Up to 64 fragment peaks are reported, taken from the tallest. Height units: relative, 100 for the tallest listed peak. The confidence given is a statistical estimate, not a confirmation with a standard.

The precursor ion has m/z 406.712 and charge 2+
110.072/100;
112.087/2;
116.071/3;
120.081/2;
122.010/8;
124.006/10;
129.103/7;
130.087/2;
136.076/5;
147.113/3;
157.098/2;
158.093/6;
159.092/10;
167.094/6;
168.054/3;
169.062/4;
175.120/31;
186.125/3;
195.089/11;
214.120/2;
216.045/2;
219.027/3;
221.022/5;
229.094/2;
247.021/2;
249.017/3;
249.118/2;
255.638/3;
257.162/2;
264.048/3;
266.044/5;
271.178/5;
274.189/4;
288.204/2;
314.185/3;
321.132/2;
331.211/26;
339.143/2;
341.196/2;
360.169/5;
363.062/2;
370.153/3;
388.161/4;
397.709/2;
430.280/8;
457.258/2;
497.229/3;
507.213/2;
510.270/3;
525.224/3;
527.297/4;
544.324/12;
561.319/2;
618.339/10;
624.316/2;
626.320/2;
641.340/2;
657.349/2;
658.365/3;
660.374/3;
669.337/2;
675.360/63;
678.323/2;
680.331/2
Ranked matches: {"HGGSWIR": "favoured", "HGGSWLR": "outside chance"}
These differ only by I and L, which have the same mass.
Measured neutral mass: 811.409 Da
Fragment assignments (best match): Imm-H at 110.072 | Imm-R-NH3 at 112.087 | y1-NH3 at 158.093 | Imm-W at 159.092 | a2 at 167.094 | y1 at 175.120 | b2 at 195.089 | y2-NH3 at 271.178 | y2 at 288.204 | b4-H2O at 321.132 | b4 at 339.143 | int(GGSW) at 388.161 | precursor-H2O++ at 397.709 | y3-NH3 at 457.258 | a5 at 497.229 | b5-H2O at 507.213 | b5 at 525.224 | y4 at 561.319 | y5 at 618.339 | y6-H2O at 657.349 | y6 at 675.360

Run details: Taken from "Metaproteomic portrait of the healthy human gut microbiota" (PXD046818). Recorded for this sample: organism: human gut metagenome; material: feces; clinical group: healthy. The digestion used trypsin. The spectra come from orbitrap, and fragmentation was by HCD.